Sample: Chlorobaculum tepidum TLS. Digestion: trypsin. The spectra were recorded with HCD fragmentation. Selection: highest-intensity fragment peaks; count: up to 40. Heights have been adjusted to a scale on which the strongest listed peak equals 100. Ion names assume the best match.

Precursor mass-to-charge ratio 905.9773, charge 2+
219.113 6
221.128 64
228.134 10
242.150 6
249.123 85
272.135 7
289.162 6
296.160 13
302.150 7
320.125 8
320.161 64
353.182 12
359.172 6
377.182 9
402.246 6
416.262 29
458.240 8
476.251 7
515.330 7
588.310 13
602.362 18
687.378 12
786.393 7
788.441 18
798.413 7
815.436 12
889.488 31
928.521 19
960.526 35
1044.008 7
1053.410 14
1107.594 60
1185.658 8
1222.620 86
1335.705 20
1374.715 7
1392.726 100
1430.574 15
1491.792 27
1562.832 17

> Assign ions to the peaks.
289.162 -> y2 +NR, 402.246 -> y3 +L, 515.330 -> y4 +L, 602.362 -> y5 +S, 788.441 -> y6 +W, 889.488 -> y7 +T, 960.526 -> y8 +A, 1107.594 -> y9 +F, 1222.620 -> y10 +D, 1335.705 -> y11 +I, 1392.726 -> y12 +G, 1491.792 -> y13 +V, 1562.832 -> y14 +A, 249.123 -> b2 +TF, 320.161 -> b3 +A, 476.251 -> b5 +VG, 272.135 -> y2-NH3, 1374.715 -> y12-H2O, 302.150 -> b3-H2O, 458.240 -> b5-H2O, 221.128 -> a2, 219.113 -> int FA, 228.134 -> int LN, 359.172 -> int ATW

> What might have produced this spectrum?
TFAVGIDFATWSLLNR
Reliability: almost certain

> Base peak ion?
m/z: 1392.726 | Ion: y12 | Description: the last 12 residues (GIDFATWSLLNR), charge 1+

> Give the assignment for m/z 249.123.
Assignment for m/z 249.123: b2, i.e. the first 2 residues (TF), charge 1+.

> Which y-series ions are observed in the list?
y2, y3, y4, y5, y6, y7, y8, y9, y10, y11, y12, y13 and y14.

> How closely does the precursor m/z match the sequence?
The calculated m/z comes out at 905.9780, for an error of -0.7 ppm.